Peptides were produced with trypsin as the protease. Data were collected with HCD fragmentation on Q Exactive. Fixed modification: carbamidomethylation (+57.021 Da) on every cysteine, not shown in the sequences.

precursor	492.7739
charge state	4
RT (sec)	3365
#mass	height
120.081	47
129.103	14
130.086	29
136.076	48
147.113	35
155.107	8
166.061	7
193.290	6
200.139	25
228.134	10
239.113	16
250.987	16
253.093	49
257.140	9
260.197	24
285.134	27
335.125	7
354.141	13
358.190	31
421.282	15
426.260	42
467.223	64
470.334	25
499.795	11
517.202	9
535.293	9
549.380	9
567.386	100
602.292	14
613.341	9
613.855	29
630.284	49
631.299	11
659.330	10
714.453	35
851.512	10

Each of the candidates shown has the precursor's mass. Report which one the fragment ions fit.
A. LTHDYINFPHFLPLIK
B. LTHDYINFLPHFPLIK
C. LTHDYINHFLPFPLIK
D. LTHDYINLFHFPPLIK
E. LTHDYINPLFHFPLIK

Answer D: LTHDYINLFHFPPLIK.

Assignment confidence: 99%
Assignments: 120.081 is immonium F | 129.103 is y1-18 | 130.086 is y1-17 | 136.076 is immonium Y | 147.113 is y1 | 200.139 is int(IN-28) | 228.134 is int(IN) | 239.113 is int(TH) | 253.093 is int(HD) | 257.140 is int(FH-28) | 260.197 is y2 | 285.134 is int(FH) | 354.141 is int(THD) | 421.282 is int(PPLI) | 426.260 is y7(2+) | 467.223 is b4 | 470.334 is y4 | 499.795 is y8(2+) | 517.202 is int(THDY) | 567.386 is y5 | 602.292 is a5 | 630.284 is b5 | 714.453 is y6 | 851.512 is y7